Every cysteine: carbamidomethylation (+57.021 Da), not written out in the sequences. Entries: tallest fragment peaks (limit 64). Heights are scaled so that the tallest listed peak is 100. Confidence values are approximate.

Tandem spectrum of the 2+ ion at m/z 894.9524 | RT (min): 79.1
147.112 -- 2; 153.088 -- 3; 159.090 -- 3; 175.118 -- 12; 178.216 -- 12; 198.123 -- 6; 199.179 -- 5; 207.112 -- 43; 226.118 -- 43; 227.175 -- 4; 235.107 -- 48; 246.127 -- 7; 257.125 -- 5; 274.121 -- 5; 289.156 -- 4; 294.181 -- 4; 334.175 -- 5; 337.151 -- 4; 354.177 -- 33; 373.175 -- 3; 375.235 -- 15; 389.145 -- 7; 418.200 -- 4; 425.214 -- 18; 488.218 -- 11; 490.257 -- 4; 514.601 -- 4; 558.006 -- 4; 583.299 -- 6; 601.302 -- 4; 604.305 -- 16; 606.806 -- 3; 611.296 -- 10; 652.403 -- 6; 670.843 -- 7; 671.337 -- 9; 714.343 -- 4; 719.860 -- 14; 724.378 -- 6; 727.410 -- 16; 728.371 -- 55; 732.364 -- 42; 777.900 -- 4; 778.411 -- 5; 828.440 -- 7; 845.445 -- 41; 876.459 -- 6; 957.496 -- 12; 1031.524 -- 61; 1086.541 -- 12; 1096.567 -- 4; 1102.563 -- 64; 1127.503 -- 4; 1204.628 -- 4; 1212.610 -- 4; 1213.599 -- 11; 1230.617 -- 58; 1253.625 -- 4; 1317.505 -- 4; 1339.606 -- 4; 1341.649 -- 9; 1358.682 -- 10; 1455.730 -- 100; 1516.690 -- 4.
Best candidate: AYVPQQAWIQNDSLR [0.99]
Chemical formula: C80H121N23O24; Organism: Homo sapiens; Measured neutral mass: 1787.890 Da; Peptide ends: one end was not made by the enzyme; Residues whose order the peaks leave open: A1-Y2, S13-L14
Ions assigned:
175.118 y1
375.235 y3
490.257 y4
604.305 y5
732.364 y6
845.445 y7
1031.524 y8
1102.563 y9
1230.617 y10
1358.682 y11
1455.730 y12
728.371 y12^2
777.900 y13^2
235.107 b2
334.175 b3
714.343 y6-H2O
1212.610 y10-H2O
1213.599 y10-NH3
606.806 y10-H2O^2
1341.649 y11-NH3
670.843 y11-H2O^2
671.337 y11-NH3^2
719.860 y12-NH3^2
207.112 a2
198.123 PQ-CO internal
226.118 PQ internal
257.125 QQ internal
354.177 PQQ internal
425.214 PQQA internal
611.296 PQQAW internal
724.378 PQQAWI internal
159.090 imm(W)

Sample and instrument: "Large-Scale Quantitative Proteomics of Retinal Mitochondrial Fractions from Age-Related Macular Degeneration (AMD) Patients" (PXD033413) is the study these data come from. organism=Homo sapiens. Conditions of this sample: material: retinal pigment epithelium, organelle-enriched fraction; clinical group: early AMD (Minnesota Grading System stage 2). Enzyme used for proteolysis: trypsin. Recorded on Orbitrap Fusion Lumos.